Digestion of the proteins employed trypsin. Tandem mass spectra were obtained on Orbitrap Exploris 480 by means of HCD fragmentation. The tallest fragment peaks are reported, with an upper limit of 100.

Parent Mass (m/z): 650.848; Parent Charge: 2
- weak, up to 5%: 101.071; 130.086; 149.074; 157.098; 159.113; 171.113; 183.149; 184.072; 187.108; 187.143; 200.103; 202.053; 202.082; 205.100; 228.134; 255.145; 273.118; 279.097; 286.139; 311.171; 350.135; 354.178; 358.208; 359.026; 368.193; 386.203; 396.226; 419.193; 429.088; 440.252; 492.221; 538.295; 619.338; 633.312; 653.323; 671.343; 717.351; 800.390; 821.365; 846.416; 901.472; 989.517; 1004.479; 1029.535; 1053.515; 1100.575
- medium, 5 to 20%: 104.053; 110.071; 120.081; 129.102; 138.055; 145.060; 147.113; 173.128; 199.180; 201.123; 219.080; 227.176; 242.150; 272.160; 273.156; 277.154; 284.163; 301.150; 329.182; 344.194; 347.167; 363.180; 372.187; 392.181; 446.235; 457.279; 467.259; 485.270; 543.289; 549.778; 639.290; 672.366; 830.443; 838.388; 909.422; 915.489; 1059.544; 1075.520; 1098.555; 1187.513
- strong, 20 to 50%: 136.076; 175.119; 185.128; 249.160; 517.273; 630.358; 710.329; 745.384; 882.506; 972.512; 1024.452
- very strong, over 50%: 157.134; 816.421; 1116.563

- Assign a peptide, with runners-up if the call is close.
  ALGSGVADLAVGDR, probability 0.99

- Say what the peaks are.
  129.102,int. GV-CO
145.060,int. GS
157.098,int. GV
157.134,a2
171.113,int. LG
175.119,y1
184.072,int. GSG-H2O
185.128,b2
202.082,int. GSG
228.134,int. GVA
242.150,b3
273.118,y2-NH3
286.139,int. VAD
301.150,int. GSGV
311.171,b4-H2O
329.182,b4
347.167,y3
358.208,a5
368.193,b5-H2O
386.203,b5
446.235,y4
457.279,a6
467.259,b6-H2O
485.270,b6
517.273,y5
538.295,b7-H2O
549.778,y12-H2O++
630.358,y6
653.323,b8-H2O
671.343,b8
745.384,y7
816.421,y8
915.489,y9
972.512,y10
1059.544,y11
1098.555,y12-H2O
1116.563,y12
Another precursor seems to contribute: LYDAQAFEGMR/2 at m/z 650.80, with b2 277.154, y3 363.180, b3 392.181, y4 492.221, y5 639.290, y6 710.329, y7 838.388, y8 909.422, y9 1024.452, y10 1187.513